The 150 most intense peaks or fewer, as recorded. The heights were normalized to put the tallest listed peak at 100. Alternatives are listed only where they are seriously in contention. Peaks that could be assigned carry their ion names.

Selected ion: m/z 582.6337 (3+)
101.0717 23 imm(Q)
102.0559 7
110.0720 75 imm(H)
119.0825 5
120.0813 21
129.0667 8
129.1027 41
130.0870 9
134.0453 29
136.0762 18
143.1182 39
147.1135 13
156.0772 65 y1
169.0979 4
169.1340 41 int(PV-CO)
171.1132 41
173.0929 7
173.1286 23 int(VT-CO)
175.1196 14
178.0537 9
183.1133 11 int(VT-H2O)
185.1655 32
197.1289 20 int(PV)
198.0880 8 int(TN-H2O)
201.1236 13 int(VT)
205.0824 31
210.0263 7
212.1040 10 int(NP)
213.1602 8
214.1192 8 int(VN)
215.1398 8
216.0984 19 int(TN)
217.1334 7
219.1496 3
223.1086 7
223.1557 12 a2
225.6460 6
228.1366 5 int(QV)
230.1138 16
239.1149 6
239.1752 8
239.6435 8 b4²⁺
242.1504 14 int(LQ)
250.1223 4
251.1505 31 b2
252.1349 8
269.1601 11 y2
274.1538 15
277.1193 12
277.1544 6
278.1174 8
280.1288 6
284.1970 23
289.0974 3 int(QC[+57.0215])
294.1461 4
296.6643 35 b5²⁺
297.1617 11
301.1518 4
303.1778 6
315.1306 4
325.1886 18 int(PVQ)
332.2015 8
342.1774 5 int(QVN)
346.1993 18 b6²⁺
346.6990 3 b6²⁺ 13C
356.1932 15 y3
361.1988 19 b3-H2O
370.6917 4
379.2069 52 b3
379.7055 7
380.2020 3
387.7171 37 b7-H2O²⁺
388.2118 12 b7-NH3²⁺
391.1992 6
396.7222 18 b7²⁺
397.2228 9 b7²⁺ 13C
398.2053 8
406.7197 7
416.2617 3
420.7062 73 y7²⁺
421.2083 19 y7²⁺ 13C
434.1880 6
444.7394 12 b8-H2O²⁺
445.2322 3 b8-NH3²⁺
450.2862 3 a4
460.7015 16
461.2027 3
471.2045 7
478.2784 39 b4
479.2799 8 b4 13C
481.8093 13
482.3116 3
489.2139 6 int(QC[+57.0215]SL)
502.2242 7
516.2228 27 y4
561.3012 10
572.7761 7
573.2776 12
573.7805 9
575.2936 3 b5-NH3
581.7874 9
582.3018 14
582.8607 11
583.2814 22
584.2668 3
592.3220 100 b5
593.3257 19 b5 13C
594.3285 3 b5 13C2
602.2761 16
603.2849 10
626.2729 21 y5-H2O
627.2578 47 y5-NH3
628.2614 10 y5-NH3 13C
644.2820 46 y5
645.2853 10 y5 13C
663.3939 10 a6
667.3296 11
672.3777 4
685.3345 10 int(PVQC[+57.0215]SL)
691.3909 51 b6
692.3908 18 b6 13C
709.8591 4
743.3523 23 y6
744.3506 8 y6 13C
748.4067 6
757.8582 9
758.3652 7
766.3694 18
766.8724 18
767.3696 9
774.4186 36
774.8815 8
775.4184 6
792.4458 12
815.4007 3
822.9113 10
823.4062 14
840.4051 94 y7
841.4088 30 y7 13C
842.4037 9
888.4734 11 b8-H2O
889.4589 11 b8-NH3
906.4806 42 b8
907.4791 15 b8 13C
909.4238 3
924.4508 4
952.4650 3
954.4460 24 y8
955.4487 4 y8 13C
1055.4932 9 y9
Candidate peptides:
  HLQVNVTNPVQC[+57.0215]SLH (99%)
Mods: carbamidomethylation on C12; Molecular formula: C74H120N24O23S; Theoretical neutral mass: 1744.8679 Da; Intensity explained: 61%; Backbone bonds with an ion: 13 of 14; Protein: Unconventional myosin-Id (MYO1D, O94832)

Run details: Sampled organism(s): Homo sapiens. Recorded for this sample: strain: HUVEC; material: endothelial cell lysate immunoprecipitate; treatment: VEGF; time: 60 min; method: nanoLC-MS/MS Q Exactive, label-free DDA. Fragmentation: HCD.